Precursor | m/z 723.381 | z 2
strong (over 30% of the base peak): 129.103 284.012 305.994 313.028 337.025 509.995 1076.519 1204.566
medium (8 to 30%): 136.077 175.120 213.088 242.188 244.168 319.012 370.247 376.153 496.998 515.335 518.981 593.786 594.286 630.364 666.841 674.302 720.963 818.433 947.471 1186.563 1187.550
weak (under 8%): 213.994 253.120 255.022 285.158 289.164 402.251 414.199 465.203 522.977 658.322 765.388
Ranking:
1. IKQEEGMDLINR, probability 99%
Modifications: none; Molecular formula: C60H104N18O21S; Share of listed intensity explained: 37%; Protein's organism: Homo sapiens; Precursor neutral mass: 1444.747 Da; Order not shown by the fragments: G6-M7
Interpreted peaks: 175.120 = y1; 289.164 = y2; 402.251 = y3; 515.335 = y4; 630.364 = y5; 818.433 = y7; 947.471 = y8; 1076.519 = y9; 1204.566 = y10; 666.841 = y11++; 242.188 = b2; 370.247 = b3; 1186.563 = y10-H2O; 1187.550 = y10-NH3; 593.786 = y10-H2O++; 594.286 = y10-NH3++; 658.322 = y11-NH3++

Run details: The sample under study is from Homo sapiens. Fragmentation used: HCD.